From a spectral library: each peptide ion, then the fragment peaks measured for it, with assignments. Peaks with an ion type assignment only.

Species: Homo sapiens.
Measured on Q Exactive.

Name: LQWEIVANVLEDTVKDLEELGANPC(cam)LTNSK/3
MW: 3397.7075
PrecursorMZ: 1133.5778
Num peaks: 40
242.148 100 b2+
285.154 9 int. VAN
316.126 35 int. WE
348.186 18 y3+
428.226 28 b3+
429.206 22 int. WEI
449.234 28 y4+
528.283 10 int. WEIV
529.278 11 a4+
540.246 15 b4-NH3+
557.268 54 b4+
562.318 14 y5+
670.353 27 b5+
769.421 13 b6+
801.389 10 y7-H2O+
819.396 99 y7+
894.945 9 y16++
933.439 26 y8+
1004.480 15 y9+
1053.555 11 b9+
1054.565 11 b9+ isotope
1061.494 76 y10+
1173.571 18 y21++
1174.087 12 y21++ isotope
1174.577 36 y11+
1271.620 10 y23-NH3++
1280.132 25 y23++
1303.623 20 y12+
1315.649 52 y24++
1365.182 43 y25++
1421.740 22 y26++
1422.223 32 y26++ isotope
1432.655 20 y13+
1477.740 12 y27-NH3++
1486.246 18 y27++
1570.775 15 y28-NH3++
1579.284 38 y28++
1579.781 84 y28++ isotope
1660.785 12 y15+
1788.849 11 y16+
Estimated confidence: 99%